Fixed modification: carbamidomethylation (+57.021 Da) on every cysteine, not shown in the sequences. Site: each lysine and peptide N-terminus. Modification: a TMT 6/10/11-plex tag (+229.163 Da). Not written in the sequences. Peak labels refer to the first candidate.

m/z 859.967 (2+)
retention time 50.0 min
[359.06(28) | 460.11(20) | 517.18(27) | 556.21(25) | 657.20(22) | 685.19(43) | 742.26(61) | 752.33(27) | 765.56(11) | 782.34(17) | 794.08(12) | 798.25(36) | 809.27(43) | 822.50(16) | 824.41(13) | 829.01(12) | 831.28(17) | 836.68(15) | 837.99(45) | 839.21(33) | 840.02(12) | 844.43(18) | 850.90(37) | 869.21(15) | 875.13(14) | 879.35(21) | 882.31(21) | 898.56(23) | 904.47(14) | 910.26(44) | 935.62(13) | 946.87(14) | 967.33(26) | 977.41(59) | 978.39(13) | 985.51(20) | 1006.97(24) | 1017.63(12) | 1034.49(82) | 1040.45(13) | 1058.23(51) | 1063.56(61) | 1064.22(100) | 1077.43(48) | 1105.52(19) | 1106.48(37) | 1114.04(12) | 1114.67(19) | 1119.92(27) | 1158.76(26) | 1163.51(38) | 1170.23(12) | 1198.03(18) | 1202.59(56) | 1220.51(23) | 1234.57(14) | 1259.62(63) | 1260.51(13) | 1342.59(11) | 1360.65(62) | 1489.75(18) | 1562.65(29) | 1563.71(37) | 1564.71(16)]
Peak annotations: 556.21: y6, 752.33: y8, 809.27: y9, 977.41: y11, 1034.49: y12, 1105.52: y13, 1202.59: y14, 1259.62: y15, 1360.65: y16, 359.06: b1, 460.11: b2, 517.18: b3, 685.19: b5, 742.26: b6, 910.26: b8, 967.33: b9, 1163.51: b11, 1220.51: b12, 1342.59: y16-H2O, 657.20: a5, 850.90: prec-H2O++, 978.39: y11 isotope, 1260.51: y15 isotope
Possible peptides:
1. ETGPAGPAGPVGPVGAR [0.90]
Mods: only the fixed ones | Calculated monoisotopic mass: 1717.9314 Da | Intensity explained: 46% | Backbone bonds with an ion: 10 of 16 | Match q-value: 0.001 | Protein: Collagen alpha-1(I) chain (COL1A1, P02452) | Residues: 1068-1084 | Organism: Homo sapiens

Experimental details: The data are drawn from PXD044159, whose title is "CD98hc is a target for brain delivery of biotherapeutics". The sample was prepared from Homo sapiens. Digest: trypsin. Setup: Orbitrap Fusion, CID. Fragment masses are of low resolution, good to about 0.5 m/z.